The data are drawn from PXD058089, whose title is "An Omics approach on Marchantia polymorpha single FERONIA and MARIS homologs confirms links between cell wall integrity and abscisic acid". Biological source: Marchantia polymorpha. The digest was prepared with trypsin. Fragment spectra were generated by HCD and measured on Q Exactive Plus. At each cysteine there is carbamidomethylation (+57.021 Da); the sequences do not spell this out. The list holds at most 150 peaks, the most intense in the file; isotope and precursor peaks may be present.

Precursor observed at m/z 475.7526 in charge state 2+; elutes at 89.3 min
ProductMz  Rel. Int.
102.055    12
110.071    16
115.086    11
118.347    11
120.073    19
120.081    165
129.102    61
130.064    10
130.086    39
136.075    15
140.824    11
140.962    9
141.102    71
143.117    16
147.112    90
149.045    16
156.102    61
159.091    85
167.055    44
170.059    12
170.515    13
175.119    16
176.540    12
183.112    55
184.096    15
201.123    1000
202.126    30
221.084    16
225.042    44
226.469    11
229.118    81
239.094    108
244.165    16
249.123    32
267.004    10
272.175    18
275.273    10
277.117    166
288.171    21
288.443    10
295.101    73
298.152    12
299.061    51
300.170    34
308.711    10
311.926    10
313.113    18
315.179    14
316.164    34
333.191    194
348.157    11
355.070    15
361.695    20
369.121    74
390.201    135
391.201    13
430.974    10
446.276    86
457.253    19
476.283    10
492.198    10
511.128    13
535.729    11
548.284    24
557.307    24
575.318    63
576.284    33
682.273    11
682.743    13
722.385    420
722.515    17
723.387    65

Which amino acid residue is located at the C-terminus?
Lysine, symbol K.

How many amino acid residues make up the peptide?
7 residues long.

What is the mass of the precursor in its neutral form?
949.491 Da, calculated as (m/z − 1.00728) × 2.

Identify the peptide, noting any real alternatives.
DIFELWK
Conf.: 0.99

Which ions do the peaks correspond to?
* 201.12 = a2
* 722.39 = y5
* 333.19 = y2
* 277.12 = int FE
* 120.08 = Imm-F
* 390.20 = int IFE
* 147.11 = y1
* 446.28 = y3
* 159.09 = Imm-W
* 229.12 = b2
* 723.39 = y5 isotope
* 575.32 = y4
* 129.10 = y1-H2O
* 130.09 = y1-NH3
* 316.16 = y2-NH3
* 300.17 = int LW
* 576.28 = int FELW
* 249.12 = int FE-CO
* 202.13 = a2 isotope
* 557.31 = y4-H2O
* 361.70 = y5^2
* 272.18 = int LW-CO
* 315.18 = y2-H2O
* 391.20 = int IFE isotope
* 102.06 = Imm-E